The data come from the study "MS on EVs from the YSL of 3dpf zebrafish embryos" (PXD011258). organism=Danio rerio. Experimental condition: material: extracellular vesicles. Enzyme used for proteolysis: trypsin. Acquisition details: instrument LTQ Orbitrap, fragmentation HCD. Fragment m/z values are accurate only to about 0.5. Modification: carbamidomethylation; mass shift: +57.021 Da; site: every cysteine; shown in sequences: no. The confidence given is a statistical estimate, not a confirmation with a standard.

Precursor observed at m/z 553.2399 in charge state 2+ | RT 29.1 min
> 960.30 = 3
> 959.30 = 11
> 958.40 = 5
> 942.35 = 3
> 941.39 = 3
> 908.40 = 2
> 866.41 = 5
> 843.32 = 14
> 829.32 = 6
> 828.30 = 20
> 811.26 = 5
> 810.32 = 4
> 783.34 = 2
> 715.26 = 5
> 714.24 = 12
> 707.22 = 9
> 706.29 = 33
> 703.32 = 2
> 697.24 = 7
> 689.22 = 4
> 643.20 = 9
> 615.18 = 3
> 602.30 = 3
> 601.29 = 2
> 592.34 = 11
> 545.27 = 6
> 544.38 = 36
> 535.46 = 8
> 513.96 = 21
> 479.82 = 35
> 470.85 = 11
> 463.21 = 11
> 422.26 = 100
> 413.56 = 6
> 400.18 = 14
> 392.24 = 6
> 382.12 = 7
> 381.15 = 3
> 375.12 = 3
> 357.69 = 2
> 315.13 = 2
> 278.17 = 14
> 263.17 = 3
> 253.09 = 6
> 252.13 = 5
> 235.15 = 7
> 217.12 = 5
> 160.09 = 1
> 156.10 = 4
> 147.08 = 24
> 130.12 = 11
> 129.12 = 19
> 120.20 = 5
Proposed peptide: FDHNEANMK
Conf.: near certain, 99%
Chemical formula: C46H68N14O16S
Calculated mass: 1104.4658 Da
Intensity explained: 81%
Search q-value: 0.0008
Protein: Apolipoprotein Bb, tandem duplicate 1 isoform X1 (apobb.1, A0A8M2B7H0)
Taxon: Danio rerio
Neutral mass: 1104.465 Da
Termini: one end was not made by the enzyme
Matched peaks:
y1+ 147.08
y2+ 278.17
y3+ 392.24
y4+ 463.21
y5+ 592.34
y6+ 706.29
y7+ 843.32
y7++ 422.26
y8+ 958.40
y8++ 479.82
b2+ 263.17
b3+ 400.18
b5+ 643.20
b6+ 714.24
b7+ 828.30
b8+ 959.30
y1-H2O+ 129.12
y3-NH3+ 375.12
y6-NH3+ 689.22
y8-H2O++ 470.85
b3-H2O+ 382.12
b6-NH3+ 697.24
b7-H2O+ 810.32
b7-NH3+ 811.26
a2+ 235.15
a5+ 615.18
p-H2O++ 544.38
y6+ iso1 707.22
b6+ iso1 715.26
b7+ iso1 829.32
b8+ iso1 960.30